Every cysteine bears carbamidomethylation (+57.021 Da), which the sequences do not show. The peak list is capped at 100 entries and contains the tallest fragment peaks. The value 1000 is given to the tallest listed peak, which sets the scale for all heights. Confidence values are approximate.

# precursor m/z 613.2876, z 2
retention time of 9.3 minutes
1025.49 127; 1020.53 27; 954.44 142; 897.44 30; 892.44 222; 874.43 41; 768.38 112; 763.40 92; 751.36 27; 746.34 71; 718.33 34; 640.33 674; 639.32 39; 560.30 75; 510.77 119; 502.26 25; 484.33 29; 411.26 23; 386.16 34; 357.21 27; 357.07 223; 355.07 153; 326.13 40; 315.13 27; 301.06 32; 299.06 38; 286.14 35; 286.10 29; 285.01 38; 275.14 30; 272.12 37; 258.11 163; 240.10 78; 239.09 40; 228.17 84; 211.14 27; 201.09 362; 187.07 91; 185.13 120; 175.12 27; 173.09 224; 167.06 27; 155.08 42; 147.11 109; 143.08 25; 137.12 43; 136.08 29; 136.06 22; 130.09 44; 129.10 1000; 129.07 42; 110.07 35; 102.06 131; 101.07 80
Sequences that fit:
  AEAGEQPGTAER[+10.0083], firm
Modifications: a heavy SILAC label on R12 | Molecular formula: C42[13C]6H78N12[15N]4O21 | Calculated mass: 1224.5610 Da | Source protein: Ribosomal RNA processing protein 1 homolog A (RRP1, P56182) | Organism: Homo sapiens
Assignments: 101.07 (imm. Q), 102.06 (imm. E), 173.09 (a2+), 185.13 (y1+), 201.09 (b2+), 240.10 (int. EAG-H2O), 258.11 (int. EAG), 272.12 (b3+), 315.13 (int. GEQ), 640.33 (y6+), 751.36 (y7-NH3+), 768.38 (y7+), 897.44 (y8+), 954.44 (y9+), 1025.49 (y10+)

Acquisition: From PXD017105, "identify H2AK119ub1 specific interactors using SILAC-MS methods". The sample is from Homo sapiens. Experimental condition: strain: HEK293T; material: nuclear extract pull-down; extract: mononucleosome pull-down, in-gel digest; bait: H2AK119ub1 mononucleosome and unmodified H2A mononucleosome mixed. Protein digestion was performed with trypsin. The mass spectrometer used was Q Exactive, with HCD as the fragmentation method.